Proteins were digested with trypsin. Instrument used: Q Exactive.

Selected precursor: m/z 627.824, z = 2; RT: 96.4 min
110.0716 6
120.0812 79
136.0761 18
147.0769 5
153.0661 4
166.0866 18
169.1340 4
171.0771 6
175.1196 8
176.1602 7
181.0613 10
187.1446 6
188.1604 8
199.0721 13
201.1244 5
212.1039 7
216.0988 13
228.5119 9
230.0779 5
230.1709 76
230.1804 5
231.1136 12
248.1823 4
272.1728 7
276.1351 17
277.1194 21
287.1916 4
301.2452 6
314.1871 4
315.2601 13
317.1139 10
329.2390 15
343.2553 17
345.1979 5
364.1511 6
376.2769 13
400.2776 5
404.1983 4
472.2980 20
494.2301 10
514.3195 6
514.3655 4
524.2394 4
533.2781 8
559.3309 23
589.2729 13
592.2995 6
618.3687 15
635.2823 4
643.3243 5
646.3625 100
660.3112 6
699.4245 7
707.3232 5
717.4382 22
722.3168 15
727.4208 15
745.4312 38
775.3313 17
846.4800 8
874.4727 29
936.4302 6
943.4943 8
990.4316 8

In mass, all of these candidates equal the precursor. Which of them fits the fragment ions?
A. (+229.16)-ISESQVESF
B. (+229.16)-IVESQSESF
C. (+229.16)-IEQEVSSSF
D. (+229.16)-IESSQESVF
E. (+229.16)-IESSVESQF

Candidate E. In terms of matched b and y ions, the counts are 4 for A, 2 for B, 3 for C, 5 for D and 7 for E.

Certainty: confident
Interpreted peaks:
b4	646.3625
F immonium	120.0812
cleaved tag	230.1709
b5	745.4312
b6	874.4727
b3	559.3309
a5	717.4382
y2-NH3	277.1194
b2	472.2980
y1	166.0866
y2-H2O	276.1351
b1	343.2553
a4	618.3687
b5-H2O	727.4208
SQ internal	216.0988
a1	315.2601
a6	846.4800
b7-H2O	943.4943
y3-NH3	364.1511